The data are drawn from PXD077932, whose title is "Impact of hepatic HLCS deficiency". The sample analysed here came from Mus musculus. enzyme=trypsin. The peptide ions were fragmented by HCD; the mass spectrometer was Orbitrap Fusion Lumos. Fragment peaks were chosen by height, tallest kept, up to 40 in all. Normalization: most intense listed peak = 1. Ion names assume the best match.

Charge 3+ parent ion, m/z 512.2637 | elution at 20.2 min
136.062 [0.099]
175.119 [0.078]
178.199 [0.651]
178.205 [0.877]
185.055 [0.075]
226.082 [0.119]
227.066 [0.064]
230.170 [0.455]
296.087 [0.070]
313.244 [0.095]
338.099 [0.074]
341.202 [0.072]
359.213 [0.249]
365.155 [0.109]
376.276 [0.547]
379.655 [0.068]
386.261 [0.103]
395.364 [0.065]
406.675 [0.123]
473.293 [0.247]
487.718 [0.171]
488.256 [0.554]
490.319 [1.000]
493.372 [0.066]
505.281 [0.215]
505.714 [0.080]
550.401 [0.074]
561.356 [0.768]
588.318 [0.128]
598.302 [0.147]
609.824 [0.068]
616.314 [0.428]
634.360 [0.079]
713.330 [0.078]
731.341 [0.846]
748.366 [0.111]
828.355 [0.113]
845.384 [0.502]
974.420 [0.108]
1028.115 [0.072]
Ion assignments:
- y1+, 376.276
- y2+, 490.319
- y3+, 561.356
- b1+, 359.213
- b2+, 488.256
- b3+, 616.314
- b4+, 731.341
- b5+, 845.384
- b6+, 974.420
- y2-NH3+, 473.293
- b3-H2O+, 598.302
- b4-H2O+, 713.330
- b5-NH3+, 828.355
- a3+, 588.318
- cleaved tag, 230.170
Best candidate: [+229.1629]-EEQDNEANK[+229.1629]
Assignment confidence: 99%
PTMs: a TMT 6/10/11-plex tag on the N-terminus and a TMT 6/10/11-plex tag on K9
Elemental formula: C57[13C]8H105N15[15N]2O25
Share of listed intensity explained: 63%
From protein: Broad substrate specificity ATP-binding cassette transporter ABCG2 (Abcg2, Q7TMS5)
Location: 309-317
Protein's organism: Mus musculus
Stretches of unproven order: none